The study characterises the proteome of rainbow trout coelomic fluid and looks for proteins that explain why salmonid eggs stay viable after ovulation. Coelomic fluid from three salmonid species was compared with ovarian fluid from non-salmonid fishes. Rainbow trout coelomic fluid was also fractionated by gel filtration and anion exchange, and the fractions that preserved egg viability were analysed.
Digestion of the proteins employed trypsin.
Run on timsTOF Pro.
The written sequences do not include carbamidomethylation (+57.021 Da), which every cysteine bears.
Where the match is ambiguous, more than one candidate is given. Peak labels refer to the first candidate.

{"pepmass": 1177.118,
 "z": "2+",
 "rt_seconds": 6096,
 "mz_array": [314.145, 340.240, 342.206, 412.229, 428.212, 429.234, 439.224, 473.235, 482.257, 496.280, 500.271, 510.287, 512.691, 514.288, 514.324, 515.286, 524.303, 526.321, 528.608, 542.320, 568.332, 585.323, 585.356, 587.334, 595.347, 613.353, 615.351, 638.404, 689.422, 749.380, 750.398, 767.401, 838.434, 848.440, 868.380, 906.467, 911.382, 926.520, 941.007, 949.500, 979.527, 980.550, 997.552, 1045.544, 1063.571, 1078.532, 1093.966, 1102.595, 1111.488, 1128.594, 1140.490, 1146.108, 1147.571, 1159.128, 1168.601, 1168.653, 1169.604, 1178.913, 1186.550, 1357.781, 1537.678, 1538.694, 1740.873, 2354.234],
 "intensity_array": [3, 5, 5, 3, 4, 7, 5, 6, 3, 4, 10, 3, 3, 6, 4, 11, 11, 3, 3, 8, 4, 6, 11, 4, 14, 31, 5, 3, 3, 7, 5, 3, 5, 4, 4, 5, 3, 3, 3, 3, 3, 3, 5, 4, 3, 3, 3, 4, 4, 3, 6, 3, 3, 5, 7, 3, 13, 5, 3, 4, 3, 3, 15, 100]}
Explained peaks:
y(3) +YYK: 473.235
y(5) +YI: 749.380
y(7) +LS: 949.500
y(14): 1740.873
y(15)++ +A: 906.467
b(3) +LVE: 342.206
b(4) +S: 429.234
b(5) +L: 542.320
b(6) +A: 613.353
b(10): 997.552
b(11) +M: 1128.594
y(8)-NH3: 1045.544
b(5)-H2O: 524.303
b(6)-H2O: 595.347
b(10)-H2O: 979.527
a(5): 514.324
a(6): 585.356
p-NH3++: 1168.601
Best match: LVESLAPSTVMYLLSYIYYK
Estimated confidence: probable, 90%
Modified residues: none
Elemental formula: C113H173N21O31S
Matched intensity: 34%
Bonds covered: 9 of 19
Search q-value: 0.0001